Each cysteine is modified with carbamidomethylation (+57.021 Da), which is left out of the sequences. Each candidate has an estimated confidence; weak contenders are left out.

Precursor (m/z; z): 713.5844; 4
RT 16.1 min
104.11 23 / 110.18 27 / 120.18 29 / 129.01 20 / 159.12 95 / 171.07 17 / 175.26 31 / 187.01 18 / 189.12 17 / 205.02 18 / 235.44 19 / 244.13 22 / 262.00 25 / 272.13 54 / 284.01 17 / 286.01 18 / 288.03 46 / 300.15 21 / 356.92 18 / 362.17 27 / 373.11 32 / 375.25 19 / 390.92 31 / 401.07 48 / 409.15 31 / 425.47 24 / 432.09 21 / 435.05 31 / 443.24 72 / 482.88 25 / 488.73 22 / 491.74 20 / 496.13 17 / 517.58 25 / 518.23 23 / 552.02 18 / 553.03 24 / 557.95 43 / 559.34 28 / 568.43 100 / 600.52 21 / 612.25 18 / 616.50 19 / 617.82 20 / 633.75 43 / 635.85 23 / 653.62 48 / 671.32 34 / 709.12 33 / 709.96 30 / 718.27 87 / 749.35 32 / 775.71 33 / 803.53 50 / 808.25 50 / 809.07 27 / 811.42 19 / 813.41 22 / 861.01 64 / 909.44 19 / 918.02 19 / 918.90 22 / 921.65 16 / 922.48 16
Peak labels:
* 175.26 = y1+ +R
* 443.24 = y3+ +HM
* 671.32 = y5+ +LD
* 808.25 = y6+ +H
* 921.65 = y7+ +L
* 918.02 = y15++
* 262.00 = b2+ +CT
* 409.15 = b3+ +F
* 496.13 = b4+ +S
* 244.13 = b2-H2O+
* 104.11 = Imm-M
* 110.18 = Imm-H
* 120.18 = Imm-F
* 159.12 = Imm-W
* 809.07 = y6+ 13C
Interpretation: CTFSTSTTMDDGLWITLLHLDHMR, 0.99
Mods: only the fixed ones | Calculated monoisotopic mass: 2850.3139 Da | Bonds covered: 9 of 23 | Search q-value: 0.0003 | Stretches of unproven order: C1-T2, T5-M9, D10-L17, L20-D21, H22-M23

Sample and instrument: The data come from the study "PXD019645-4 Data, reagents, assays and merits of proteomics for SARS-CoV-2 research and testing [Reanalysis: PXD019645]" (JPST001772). The proteins underwent trypsin digestion. Measurements were performed with Orbitrap Fusion Lumos as the instrument. MS2 resolution: low (0.5 m/z tolerance).